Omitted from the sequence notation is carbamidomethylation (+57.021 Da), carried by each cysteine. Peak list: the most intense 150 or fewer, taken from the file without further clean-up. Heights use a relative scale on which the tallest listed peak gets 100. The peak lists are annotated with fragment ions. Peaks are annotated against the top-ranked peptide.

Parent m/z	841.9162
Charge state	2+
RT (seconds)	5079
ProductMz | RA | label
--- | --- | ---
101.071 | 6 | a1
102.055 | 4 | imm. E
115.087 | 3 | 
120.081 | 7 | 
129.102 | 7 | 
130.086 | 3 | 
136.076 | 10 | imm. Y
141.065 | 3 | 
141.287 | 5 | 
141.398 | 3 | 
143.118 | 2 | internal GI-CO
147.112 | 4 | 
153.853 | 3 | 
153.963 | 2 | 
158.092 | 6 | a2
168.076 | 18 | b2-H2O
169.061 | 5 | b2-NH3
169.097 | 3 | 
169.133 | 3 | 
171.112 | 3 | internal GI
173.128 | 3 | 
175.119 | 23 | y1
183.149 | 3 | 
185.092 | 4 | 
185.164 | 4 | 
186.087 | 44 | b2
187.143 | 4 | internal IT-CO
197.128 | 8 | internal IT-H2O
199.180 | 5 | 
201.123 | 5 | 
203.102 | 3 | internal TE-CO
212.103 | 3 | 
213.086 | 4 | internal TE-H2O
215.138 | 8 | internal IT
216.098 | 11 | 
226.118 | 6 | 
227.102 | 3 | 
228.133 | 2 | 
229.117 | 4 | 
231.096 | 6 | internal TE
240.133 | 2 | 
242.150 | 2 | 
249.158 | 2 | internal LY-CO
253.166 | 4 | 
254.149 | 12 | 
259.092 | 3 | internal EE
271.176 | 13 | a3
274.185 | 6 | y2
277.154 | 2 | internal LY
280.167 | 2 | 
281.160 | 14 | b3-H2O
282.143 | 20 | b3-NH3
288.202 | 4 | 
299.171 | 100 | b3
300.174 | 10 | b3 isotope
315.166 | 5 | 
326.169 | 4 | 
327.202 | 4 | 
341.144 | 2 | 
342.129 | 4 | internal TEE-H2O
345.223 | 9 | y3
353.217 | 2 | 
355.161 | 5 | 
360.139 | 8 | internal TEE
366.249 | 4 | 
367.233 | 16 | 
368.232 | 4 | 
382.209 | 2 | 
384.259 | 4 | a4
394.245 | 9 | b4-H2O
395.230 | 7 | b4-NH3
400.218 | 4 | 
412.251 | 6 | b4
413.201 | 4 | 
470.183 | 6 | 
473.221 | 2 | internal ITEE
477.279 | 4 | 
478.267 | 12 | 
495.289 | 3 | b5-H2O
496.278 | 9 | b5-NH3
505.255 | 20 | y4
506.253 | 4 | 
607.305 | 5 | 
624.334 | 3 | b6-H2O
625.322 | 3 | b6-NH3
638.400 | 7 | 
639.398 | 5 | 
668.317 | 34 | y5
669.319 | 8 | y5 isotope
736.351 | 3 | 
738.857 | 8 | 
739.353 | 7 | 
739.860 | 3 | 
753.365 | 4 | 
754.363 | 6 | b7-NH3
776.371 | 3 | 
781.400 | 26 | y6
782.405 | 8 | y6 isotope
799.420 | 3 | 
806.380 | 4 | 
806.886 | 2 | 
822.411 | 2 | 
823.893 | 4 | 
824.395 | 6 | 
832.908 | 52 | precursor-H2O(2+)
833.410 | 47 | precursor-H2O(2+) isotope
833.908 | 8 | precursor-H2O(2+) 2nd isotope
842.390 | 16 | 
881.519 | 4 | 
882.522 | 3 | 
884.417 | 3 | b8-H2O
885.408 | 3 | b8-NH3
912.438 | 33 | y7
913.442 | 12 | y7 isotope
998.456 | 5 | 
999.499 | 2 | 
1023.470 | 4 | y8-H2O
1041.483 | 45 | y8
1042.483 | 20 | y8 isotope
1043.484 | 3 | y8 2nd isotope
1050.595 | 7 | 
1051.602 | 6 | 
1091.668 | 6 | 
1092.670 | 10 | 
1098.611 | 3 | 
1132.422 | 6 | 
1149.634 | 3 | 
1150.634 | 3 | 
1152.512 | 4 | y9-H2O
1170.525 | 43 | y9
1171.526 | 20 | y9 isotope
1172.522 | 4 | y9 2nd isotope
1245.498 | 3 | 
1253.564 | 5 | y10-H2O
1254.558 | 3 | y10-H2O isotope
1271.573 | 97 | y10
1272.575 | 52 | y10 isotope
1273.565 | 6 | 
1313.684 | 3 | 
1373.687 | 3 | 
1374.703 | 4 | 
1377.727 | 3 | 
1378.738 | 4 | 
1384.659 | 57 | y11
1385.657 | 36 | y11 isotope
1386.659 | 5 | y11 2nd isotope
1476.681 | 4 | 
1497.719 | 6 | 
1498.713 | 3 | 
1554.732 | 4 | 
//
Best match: QGIITEEMLYCAVR (confident, 99%)
Modified residues: only the fixed ones
Molecular formula: C72H119N19O23S2
Error: +0.6 ppm
Intensity explained: 73%
Bond coverage: 12 of 13
Source protein: ThiC-associated domain-containing protein (AXG93_1278s1140, A0A176WS42)
Neutral mass: 1681.818 Da

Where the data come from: The biological source of the sample is Marchantia polymorpha. The peptides result from digestion with trypsin. The spectra come from Q Exactive Plus, and fragmentation was by HCD.